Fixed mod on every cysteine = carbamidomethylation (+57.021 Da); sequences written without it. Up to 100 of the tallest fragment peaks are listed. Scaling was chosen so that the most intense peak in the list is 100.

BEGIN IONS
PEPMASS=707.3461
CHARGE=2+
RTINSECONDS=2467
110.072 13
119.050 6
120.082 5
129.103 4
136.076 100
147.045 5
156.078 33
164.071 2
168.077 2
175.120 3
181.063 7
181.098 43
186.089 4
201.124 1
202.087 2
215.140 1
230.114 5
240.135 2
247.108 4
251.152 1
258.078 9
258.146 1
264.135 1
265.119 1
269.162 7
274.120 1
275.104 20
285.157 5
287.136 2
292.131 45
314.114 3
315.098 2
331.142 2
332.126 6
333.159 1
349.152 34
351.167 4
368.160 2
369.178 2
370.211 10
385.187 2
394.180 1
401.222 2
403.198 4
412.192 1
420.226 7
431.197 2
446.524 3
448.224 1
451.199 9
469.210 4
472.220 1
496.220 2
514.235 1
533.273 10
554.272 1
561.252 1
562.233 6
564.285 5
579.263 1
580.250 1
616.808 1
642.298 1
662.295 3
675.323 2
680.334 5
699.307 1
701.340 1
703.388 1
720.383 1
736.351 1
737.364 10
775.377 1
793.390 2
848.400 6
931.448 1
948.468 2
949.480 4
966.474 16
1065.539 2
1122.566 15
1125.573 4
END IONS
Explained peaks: 156.078 (y1 +H), 269.162 (y2 +I), 370.211 (y3 +T), 533.273 (y4 +Y), 680.334 (y5 +F), 737.364 (y6 +G), 966.474 (y8 +TQ), 1065.539 (y9 +V), 1122.566 (y10 +G), 292.131 (b2 +YQ), 349.152 (b3 +G), 448.224 (b4 +V), 251.152 (y2-18), 848.400 (y7-17), 948.468 (y8-18), 616.808 (y11-18^2), 274.120 (b2-18), 275.104 (b2-17), 331.142 (b3-18), 332.126 (b3-17), 431.197 (b4-17), 264.135 (a2), 420.226 (a4), 186.089 (int. QG), 201.124 (int. VT), 215.140 (int. TI), 230.114 (int. TQ), 240.135 (int. GVT-18), 247.108 (int. YT-18), 258.146 (int. GVT), 265.119 (int. YT), 285.157 (int. QGV), 287.136 (int. TQG), 333.159 (int. QGF), 368.160 (int. GFY), 394.180 (int. FYT-18), 412.192 (int. FYT), 469.210 (int. GFYT), 496.220 (int. QGFY), 110.072 (Imm-H), 120.082 (Imm-F), 136.076 (Imm-Y)
Shortlist:
#1 YQGVTQGFYTIH (prob. 99%)
Mods: none; Elemental formula: C66H92N16O19; Calculated mass: 1412.6725 Da; Explained intensity: 71%; Bond coverage: 9 of 11; Neutral mass: 1412.678 Da; Residues whose order the peaks leave open: Y1-Q2, T5-Q6

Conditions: Organism of origin: Homo sapiens. Ion dissociation was performed by HCD.